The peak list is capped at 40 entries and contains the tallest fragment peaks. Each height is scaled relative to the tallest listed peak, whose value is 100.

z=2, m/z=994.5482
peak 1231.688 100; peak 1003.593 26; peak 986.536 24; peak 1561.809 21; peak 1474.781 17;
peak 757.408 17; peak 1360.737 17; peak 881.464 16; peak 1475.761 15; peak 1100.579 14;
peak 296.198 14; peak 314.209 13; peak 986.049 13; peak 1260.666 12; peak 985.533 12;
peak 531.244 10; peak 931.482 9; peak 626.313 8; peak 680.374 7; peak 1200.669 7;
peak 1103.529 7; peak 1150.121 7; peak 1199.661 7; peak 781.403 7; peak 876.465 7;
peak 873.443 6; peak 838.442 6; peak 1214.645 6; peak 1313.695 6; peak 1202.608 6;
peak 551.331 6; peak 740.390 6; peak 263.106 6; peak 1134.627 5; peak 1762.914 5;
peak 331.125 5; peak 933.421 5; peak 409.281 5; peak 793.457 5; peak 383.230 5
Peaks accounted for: {"551.331": "y4", "680.374": "y5 +E", "793.457": "y6 +L", "1003.593": "y8 +PL", "1134.627": "y9 +M", "1231.688": "y10 +P", "1360.737": "y11 +E", "1474.781": "y12 +N", "1561.809": "y13 +S", "781.403": "y13^2", "881.464": "y15^2 +SL", "314.209": "b3 +LLS", "757.408": "b7", "296.198": "b3-H2O", "409.281": "b4-H2O", "740.390": "b7-NH3", "985.533": "p-H2O^2", "986.049": "p-NH3^2", "331.125": "SNE internal"}
Ranking:
1. LLSLSNEPMPLLETFKR - 99%
Modified residues: none
Elemental formula: C90H150N22O26S
Calculated monoisotopic mass: 1987.0812 Da
Intensity explained: 64%
Bond coverage: 11 of 16
From protein: Cell division protein FtsZ (ftsZ, Q1D0T7)
Protein positions: 168-184
Species: Myxococcus xanthus
Measured neutral mass: 1987.082 Da
Order not fixed by the main ion series: P10-L11, T14-R17

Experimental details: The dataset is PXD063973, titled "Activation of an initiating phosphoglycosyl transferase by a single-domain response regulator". The sample was sourced from Myxococcus xanthus DK 1622. Conditions of this sample: strain: DK1622 background; material: cells. Digestion protease: trypsin. Fragmentation: HCD; instrument: Orbitrap Exploris 480.